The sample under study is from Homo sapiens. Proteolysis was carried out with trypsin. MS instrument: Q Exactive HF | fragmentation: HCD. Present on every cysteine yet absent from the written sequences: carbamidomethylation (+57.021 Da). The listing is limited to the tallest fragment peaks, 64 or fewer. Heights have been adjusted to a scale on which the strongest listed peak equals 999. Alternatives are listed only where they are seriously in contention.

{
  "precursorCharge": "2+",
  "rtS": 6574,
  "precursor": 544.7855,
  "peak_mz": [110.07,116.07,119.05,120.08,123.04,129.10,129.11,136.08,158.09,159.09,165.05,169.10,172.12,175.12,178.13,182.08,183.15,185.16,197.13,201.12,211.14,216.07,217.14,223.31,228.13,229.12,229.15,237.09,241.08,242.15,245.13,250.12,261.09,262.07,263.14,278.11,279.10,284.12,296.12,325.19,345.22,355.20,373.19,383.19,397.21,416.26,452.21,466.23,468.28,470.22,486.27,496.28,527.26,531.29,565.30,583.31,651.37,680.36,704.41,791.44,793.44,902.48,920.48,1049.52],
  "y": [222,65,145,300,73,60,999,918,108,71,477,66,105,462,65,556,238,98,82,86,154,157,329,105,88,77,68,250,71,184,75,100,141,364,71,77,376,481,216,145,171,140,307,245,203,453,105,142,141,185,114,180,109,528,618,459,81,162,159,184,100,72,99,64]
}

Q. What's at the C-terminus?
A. Residue: tyrosine (Y).

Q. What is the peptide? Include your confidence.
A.
  LPADVSPINY	0.99

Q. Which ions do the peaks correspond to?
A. Imm-Y at 136.08; b(6)-H2O+ at 565.30; y(1)+ at 182.08; PAD internal at 284.12; b(6)+ at 583.31; y(2)-NH3+ at 279.10; PADV internal at 383.19; a(2)+ at 183.15; y(2)+ at 296.12; b(4)+ at 397.21; PADVS internal at 470.22; b(5)+ at 496.28; b(7)+ at 680.36; b(2)+ at 211.14; PIN internal at 325.19; a(5)+ at 468.28; b(8)+ at 793.44; y(2)-H2O+ at 278.11

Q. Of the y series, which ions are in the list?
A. y1 and y2.

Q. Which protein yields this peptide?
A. Puromycin-sensitive aminopeptidase (NPEPPS, P55786), residues 54 to 63.

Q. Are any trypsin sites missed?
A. No, none.

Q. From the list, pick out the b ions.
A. b2, b4, b5, b6, b7 and b8.